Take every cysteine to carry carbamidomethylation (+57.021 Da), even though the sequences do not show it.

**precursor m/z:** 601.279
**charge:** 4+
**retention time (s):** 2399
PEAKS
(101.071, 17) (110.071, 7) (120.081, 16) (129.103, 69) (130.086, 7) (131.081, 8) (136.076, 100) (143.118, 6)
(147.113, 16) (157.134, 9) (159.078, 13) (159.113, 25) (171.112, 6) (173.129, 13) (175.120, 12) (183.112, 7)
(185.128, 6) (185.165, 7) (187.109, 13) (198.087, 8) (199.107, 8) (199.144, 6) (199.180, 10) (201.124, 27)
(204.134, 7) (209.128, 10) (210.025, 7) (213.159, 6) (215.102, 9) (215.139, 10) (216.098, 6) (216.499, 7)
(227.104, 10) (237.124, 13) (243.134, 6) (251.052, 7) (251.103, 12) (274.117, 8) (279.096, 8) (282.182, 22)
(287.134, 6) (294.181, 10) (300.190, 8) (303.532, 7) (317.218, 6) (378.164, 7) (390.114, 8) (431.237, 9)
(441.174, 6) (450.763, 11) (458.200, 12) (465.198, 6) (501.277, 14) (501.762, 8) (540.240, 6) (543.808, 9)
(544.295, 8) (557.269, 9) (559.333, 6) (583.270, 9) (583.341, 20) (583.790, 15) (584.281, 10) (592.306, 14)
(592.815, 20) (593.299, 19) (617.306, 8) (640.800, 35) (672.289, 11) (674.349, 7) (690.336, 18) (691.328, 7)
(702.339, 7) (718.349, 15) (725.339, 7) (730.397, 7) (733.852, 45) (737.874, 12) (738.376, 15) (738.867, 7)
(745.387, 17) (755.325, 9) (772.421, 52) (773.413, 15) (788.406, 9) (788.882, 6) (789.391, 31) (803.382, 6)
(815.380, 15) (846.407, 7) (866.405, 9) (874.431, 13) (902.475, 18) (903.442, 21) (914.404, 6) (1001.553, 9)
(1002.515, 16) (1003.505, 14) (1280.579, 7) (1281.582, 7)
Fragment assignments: y1 +K at 147.11, y2 +F at 294.18, y3 +H at 431.24, y4 +K at 559.33, y5 +D at 674.35, y6 +N at 788.41, y7 +D at 903.44, y8 +V at 1002.52, y8²⁺ at 501.76, y10 +DY at 1280.58, y10²⁺ at 640.80, y11²⁺ +V at 690.34, y12²⁺ +S at 733.85, y13²⁺ +Y at 815.38, b2 +TG at 159.08, b3 +Q at 287.13, b5 +GN at 458.20, b6 +V at 557.27, b7 +D at 672.29, y1-H2O at 129.10, y1-NH3 at 130.09, y12-NH3²⁺ at 725.34, y15-H2O²⁺ at 914.40, b5-NH3 at 441.17, b6-NH3 at 540.24, b8-H2O at 755.33, a2 at 131.08, internal VDY at 378.16, internal YSVD at 465.20, immonium Q at 101.07, immonium H at 110.07, immonium F at 120.08, immonium Y at 136.08, y10+i at 1281.58
Match: TGQGNVDTYSVDYVDNDKHFK, 99%
Bond coverage: 17 of 20

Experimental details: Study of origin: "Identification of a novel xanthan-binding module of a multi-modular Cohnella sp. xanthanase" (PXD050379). Taxon: Cohnella sp. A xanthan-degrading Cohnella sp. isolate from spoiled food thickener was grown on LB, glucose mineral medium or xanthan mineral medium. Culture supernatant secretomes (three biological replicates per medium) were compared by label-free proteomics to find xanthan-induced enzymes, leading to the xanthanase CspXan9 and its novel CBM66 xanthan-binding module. Culture supernatants in LDS buffer, short NuPAGE run, in-gel trypsin digestion; nanoLC C18 110 min gradient on Q Exactive HF-X, positive DDA HCD; MaxQuant LFQ. Sample details: strain: 56 VKM B-36720; genome: JAZDQE000000000; material: culture supernatant (secretome); extract: in-gel tryptic digest. Cleavage enzyme: trypsin. The fragmentation method was HCD.